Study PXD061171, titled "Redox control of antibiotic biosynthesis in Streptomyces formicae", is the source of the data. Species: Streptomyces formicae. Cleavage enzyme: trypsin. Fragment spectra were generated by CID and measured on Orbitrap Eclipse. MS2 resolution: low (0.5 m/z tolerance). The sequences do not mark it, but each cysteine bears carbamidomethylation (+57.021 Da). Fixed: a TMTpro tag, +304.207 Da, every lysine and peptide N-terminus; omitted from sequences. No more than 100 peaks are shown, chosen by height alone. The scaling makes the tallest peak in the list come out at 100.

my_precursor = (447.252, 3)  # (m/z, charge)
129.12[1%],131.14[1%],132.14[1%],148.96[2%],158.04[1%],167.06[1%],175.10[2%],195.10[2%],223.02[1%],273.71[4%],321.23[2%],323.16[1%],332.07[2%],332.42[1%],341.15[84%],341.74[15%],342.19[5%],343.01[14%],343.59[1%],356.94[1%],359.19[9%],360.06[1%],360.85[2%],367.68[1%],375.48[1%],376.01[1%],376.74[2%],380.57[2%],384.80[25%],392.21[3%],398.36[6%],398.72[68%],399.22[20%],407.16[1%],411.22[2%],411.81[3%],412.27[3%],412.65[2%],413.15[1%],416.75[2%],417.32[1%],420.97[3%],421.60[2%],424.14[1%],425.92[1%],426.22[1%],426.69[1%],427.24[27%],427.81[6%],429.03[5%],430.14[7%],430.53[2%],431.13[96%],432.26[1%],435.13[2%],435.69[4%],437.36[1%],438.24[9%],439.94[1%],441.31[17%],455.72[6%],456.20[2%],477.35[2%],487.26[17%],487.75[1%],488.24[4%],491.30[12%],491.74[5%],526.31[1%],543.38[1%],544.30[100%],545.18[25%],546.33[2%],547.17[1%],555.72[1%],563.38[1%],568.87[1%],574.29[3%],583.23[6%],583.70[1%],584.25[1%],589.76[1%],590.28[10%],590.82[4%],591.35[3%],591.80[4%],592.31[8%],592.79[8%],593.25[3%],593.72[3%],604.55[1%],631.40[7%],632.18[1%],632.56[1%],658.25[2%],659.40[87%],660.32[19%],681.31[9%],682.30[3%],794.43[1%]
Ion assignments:
175.10 → y1
359.19 → y3
430.14 → y4
487.26 → y5
544.30 → y6
681.31 → y7
341.15 → y7(2+)
392.21 → b1
659.40 → b4
398.72 → b5(2+)
427.24 → b6(2+)
455.72 → b7(2+)
491.30 → b8(2+)
583.23 → b10(2+)
412.27 → y4-H2O
631.40 → a4
441.31 → precursor-H2O(3+)
360.06 → y3 13C
545.18 → y6 13C
660.32 → b4 13C
682.30 → y7 13C
Call: SGPLHGGAPSR
Confidence: 99%
Close rivals: none in contention
Modifications: only the fixed ones; Share of listed intensity explained: 60%; Bonds covered: 7 of 10; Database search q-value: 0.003; Peptide ends: one end was not made by the enzyme